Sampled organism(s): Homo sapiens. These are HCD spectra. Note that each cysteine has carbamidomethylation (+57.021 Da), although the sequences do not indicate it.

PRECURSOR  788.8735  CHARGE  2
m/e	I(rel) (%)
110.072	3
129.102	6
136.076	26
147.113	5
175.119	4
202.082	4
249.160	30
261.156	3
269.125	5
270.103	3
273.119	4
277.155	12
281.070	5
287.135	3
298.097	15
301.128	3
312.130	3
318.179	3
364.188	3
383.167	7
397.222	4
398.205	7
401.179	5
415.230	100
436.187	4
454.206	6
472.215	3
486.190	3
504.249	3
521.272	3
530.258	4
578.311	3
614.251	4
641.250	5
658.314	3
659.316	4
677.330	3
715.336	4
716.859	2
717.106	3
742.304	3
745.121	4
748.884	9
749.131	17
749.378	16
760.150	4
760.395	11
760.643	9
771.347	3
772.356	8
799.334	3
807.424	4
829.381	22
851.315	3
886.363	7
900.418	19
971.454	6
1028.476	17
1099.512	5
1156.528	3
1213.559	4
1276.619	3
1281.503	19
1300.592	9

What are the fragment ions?
* 147.113 = y1
* 261.156 = y2
* 318.179 = y3
* 415.230 = y4
* 530.258 = y5
* 658.314 = y7
* 715.336 = y8
* 772.356 = y9
* 829.381 = y10
* 900.418 = y11
* 971.454 = y12
* 1028.476 = y13
* 1099.512 = y14
* 1156.528 = y15
* 1213.559 = y16
* 1300.592 = y17
* 277.155 = b2
* 364.188 = b3
* 677.330 = b8
* 129.102 = y1-H2O
* 397.222 = y4-H2O
* 398.205 = y4-NH3
* 659.316 = b8-H2O
* 249.160 = a2
* 202.082 = int SGG
* 269.125 = int PGN
* 273.119 = int SGGA
* 136.076 = Imm-Y

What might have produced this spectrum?
1. YLSGGAGAAGGGGADPGNK, probability 0.99

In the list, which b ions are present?
b2, b3 and b8.